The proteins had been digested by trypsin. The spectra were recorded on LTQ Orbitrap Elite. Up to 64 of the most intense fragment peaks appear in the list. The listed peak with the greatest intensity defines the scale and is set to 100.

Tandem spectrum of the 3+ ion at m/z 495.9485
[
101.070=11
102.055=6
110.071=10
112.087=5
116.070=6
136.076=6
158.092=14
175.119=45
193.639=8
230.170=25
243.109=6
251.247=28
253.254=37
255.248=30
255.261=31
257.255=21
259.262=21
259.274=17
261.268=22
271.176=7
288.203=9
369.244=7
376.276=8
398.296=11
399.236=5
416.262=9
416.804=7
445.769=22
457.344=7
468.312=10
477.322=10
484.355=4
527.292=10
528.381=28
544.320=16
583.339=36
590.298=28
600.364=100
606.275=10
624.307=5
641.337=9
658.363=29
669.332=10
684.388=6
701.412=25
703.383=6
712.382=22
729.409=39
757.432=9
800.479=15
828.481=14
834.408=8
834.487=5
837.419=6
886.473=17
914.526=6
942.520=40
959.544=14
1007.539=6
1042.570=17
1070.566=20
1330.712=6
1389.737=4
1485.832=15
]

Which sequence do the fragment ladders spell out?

The 3+ precursor at m/z 495.9485 corresponds to a neutral mass of 1484.824 Da.

With water plus a proton (19.018) as the starting point, the y ladder from the C-terminus reads:
y1 175.119: +156.101 = R
y2 288.203: +113.084 = L/I
y3 416.262: +128.059 = Q
y4 544.320: +128.058 = Q
y5 658.363: +114.043 = N
y6 757.432: +99.069 = V
y7 886.473: +129.041 = E
Interval from the last y ion to the full peptide (MH+): 599.36 = a gap, left open

b-ion ladder, read starting at the N-terminus, from a single proton (1.007):
b 600.364: +599.357 = a gap, left open
b 729.409: +129.045 = E
b 828.481: +99.072 = V
b 942.520: +114.039 = N

Combined: {599.357}EVNQQLR. These steps give only the mass of each gap. Mass does not tell L from I, so L stands for either.

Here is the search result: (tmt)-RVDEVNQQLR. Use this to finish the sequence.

599.357 = (tmt)-RVD (calculated 599.359)
Peptide mass: 1484.826 Da (calculated).

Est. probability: 0.99
Assignments:
b3	600.364
y1	175.119
b6	942.520
b4	729.409
b3-NH3	583.339
y5	658.363
cleaved tag	230.170
a4	701.412
b4-NH3	712.382
y7	886.473
y4	544.320
a5	800.479
p	1485.832
y1-NH3	158.092
b5	828.481
imm. Q	101.070
y4-NH3	527.292
b2-NH3	468.312
y5-NH3	641.337
y6	757.432
y2	288.203
y3	416.262
b1^2	193.639
a2	457.344
y2-NH3	271.176
int. NQ	243.109
a6	914.526
imm. E	102.055
imm. R-NH3	112.087
y3-NH3	399.236